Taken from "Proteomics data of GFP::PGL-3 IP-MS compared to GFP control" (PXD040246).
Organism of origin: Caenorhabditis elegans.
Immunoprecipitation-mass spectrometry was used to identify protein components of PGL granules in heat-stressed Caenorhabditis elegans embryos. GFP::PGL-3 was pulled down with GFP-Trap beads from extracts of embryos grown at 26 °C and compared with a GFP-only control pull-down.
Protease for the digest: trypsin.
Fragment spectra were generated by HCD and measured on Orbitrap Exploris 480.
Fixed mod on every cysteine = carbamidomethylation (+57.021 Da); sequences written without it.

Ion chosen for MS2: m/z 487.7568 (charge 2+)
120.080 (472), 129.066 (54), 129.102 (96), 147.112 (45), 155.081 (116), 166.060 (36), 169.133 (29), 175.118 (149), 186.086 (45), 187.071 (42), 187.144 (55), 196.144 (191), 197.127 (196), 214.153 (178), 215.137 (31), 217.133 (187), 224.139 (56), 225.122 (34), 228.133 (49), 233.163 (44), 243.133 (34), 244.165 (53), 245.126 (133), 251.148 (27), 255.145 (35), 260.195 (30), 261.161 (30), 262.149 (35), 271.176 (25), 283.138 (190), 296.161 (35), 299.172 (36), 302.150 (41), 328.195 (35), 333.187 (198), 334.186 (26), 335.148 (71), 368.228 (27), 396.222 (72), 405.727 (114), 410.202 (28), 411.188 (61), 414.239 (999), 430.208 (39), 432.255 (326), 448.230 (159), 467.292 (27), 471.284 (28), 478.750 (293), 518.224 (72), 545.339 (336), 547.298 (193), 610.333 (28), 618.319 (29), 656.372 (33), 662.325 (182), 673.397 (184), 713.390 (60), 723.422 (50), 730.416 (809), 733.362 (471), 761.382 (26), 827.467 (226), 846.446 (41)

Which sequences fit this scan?
QIADVLCR
Chance of being right: 99%

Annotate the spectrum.
175.118 [y1], 335.148 [y2], 448.230 [y3], 547.298 [y4], 662.325 [y5], 733.362 [y6], 846.446 [y7], 224.139 [b2-H2O], 225.122 [b2-NH3], 296.161 [b3-NH3], 410.202 [b4-H2O], 411.188 [b4-NH3], 214.153 [a2], 478.750 [p-H2O 2+]